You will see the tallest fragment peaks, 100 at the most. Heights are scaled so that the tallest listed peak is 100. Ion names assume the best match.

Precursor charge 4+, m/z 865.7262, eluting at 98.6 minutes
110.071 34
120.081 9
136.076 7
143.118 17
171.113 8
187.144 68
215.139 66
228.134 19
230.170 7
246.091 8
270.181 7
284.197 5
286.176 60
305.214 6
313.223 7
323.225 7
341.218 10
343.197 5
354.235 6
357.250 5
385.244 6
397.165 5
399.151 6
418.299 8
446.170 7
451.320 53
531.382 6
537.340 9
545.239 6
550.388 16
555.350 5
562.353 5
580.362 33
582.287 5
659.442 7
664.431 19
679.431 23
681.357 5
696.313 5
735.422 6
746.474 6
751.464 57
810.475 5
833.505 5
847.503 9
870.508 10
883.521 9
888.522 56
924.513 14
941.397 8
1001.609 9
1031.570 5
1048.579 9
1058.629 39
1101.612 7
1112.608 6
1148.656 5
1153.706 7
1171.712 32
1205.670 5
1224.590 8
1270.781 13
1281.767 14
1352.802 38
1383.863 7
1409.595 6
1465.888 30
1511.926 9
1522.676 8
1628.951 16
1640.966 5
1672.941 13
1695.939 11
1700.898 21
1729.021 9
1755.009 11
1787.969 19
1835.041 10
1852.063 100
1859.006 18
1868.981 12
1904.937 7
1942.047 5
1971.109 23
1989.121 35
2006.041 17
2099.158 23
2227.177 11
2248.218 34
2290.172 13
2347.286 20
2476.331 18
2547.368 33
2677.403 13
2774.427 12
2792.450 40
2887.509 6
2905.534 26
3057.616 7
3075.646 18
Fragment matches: y1 +K(+304.21) = 451.320, y2 +V = 550.388, y3 +N = 664.431, y4 +S = 751.464, y5 +H = 888.522, y6 +L = 1001.609, y7 +G = 1058.629, y8 +L = 1171.712, y9 +V = 1270.781, y10 +L = 1383.863, y12 +GA = 1511.926, y13 +E = 1640.966, y14 +N = 1755.009, y15 +P = 1852.063, y16 +H = 1989.121, y18 +MQ = 2248.218, y19 +V = 2347.286, y20 +E = 2476.331, y21 +A = 2547.368, y23 +NM = 2792.450, y24 +I = 2905.534, y26 +GL = 3075.646, b2 +TL = 215.139, b3 +A = 286.176, b4 +V = 385.244, b6 +GL = 555.350, y5-H2O = 870.508, y8-H2O = 1153.706, y15-NH3 = 1835.041, y16-H2O = 1971.109, y17-H2O = 2099.158, y23-H2O = 2774.427, y24-H2O = 2887.509, y26-H2O = 3057.616, b6-H2O = 537.340, a2 = 187.144, a4 = 357.250, internal AV-CO = 143.118, internal AV = 171.113, internal IN = 228.134, internal NM = 246.091, internal VGL = 270.181, internal LAV = 284.197, internal LIN = 341.218, internal MQH = 397.165, internal NMAE = 446.170, internal PNEGAL = 582.287, immonium H = 110.071, intact tag = 305.214
Peptide: TLAVGLINMAEVMQHPNEGALVLGLHSNVK(+304.21)
Reliability: 99%
Lower-ranked matches: none
PTMs: a TMTpro tag on K30
Elemental formula: C146[13C]7H256N40[15N]2O44S2
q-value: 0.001
Source protein: Phosphofurin acidic cluster sorting protein 1 (Pacs1, O88588)
Protein's organism: Rattus norvegicus
Precursor neutral mass: 3458.876 Da

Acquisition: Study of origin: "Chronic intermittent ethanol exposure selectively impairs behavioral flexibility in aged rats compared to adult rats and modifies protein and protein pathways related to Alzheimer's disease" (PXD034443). Origin (species): Rattus norvegicus. Experimental condition: material: hippocampus; time: young adult (8 weeks old at start); tmt mix: ethanol gavage and water gavage rats; fraction: 9. The sample was digested using trypsin. Instrument used: Q Exactive HF.